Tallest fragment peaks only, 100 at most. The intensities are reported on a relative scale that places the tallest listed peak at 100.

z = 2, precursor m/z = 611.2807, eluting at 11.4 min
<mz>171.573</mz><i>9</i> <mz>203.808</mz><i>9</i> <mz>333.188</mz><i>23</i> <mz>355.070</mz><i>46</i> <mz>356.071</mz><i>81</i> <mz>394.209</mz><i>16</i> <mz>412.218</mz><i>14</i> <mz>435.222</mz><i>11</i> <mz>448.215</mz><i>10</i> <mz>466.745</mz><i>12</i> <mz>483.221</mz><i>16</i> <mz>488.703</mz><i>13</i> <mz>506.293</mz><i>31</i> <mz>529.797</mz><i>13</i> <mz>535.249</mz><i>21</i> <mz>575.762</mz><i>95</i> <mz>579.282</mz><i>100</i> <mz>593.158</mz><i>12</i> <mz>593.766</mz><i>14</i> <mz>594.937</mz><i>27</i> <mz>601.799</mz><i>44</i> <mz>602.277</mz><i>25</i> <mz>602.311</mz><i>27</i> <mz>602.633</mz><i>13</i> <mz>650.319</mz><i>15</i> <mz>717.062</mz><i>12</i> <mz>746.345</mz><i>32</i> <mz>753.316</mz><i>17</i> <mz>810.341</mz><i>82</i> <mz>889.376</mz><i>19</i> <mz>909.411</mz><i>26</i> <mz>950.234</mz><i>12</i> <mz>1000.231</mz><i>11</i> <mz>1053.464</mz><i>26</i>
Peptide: APGSVGM[Oxidation]ASDASR
Estimated probability: 0.99
Lower-ranked matches: none in contention
Mass error: +1.1 ppm
Explained intensity: 54%
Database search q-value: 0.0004
Species: Staphylococcus aureus
Stretches of unproven order: G3-S4, M7-A8, A11-R13
Ions assigned:
* 333.188 = y3
* 448.215 = y4
* 535.249 = y5
* 753.316 = y7
* 810.341 = y8
* 909.411 = y9
* 1053.464 = y11
* 575.762 = y12^2
* 412.218 = b5
* 889.376 = b10
* 746.345 = y8-CH4SO
* 394.209 = b5-H2O
* 579.282 = precursor-CH4SO^2
* 602.277 = precursor-H2O^2

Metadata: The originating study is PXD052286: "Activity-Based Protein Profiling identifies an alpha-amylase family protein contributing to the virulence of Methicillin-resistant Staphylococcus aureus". The specimen is from Staphylococcus aureus. Experimental condition: strain: USA300 JE2; material: cells; medium: tryptic soy agar with 100 mM MgCl2; time: 24 h growth; extract: streptavidin enrichment of probe-labelled proteins. Proteins were proteolysed with trypsin. Spectra were recorded on LTQ Orbitrap using CID fragmentation.